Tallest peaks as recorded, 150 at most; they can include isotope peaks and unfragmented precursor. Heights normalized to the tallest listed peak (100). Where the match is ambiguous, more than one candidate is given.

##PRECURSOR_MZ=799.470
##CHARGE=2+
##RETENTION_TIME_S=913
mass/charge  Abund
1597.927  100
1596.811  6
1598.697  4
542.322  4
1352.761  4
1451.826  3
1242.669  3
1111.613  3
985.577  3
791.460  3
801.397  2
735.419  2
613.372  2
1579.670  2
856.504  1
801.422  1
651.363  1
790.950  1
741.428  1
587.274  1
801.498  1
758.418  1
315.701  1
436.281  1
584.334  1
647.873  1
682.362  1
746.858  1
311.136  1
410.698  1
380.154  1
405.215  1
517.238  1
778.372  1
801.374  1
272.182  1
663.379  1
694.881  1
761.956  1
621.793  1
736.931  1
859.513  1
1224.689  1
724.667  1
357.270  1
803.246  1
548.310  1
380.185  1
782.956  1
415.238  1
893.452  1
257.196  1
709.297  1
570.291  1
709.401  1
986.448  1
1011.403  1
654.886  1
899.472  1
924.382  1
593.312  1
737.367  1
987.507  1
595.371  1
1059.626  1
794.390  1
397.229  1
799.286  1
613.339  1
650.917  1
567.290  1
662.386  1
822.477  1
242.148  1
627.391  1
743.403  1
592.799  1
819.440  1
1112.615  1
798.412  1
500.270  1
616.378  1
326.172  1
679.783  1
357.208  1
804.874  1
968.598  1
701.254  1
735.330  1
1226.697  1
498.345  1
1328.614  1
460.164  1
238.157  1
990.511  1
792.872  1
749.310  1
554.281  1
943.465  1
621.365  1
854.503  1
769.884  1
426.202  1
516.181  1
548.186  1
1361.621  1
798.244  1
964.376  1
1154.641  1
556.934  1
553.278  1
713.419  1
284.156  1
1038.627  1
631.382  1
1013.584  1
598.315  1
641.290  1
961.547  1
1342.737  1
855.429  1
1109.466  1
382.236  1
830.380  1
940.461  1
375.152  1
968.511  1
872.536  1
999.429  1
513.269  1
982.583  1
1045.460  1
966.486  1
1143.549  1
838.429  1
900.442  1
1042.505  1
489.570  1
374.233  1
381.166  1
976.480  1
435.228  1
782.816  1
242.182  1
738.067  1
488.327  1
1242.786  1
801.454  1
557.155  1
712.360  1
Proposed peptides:
  KKVE[Carbamidomethyl]AQLQELQVK (confidence 85%)
  KK[Carbamidomethyl]VEAQLQELQVK (confidence 5%)
PTMs: carbamidomethylation on E4
Calculated monoisotopic mass: 1596.9199 Da
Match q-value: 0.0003
Taxon: Mus musculus
Order not fixed by the main ion series: none
Ions assigned for the leading candidate: 257.196 b2, 357.208 y3-NH3, 542.322 b4, 613.372 b5, 616.378 y5, 735.419 y12++, 741.428 b6, 790.950 parent-NH3++, 854.503 b7, 982.583 b8, 985.577 y8, 1111.613 b9, 1112.615 b9 isotope, 1224.689 b10, 1242.669 y10, 1352.761 b11, 1451.826 b12, 1597.927 parent

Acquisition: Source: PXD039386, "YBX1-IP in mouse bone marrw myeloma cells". The sample originates from Mus musculus. The sample: material: bone marrow myeloma cells; treatment: immunoprecipitation with anti-YBX1 antibody; extract: YBX1 immunoprecipitate, in-gel trypsin digest. Proteolytic enzyme: trypsin. Run on Q Exactive HF, fragmented with CID.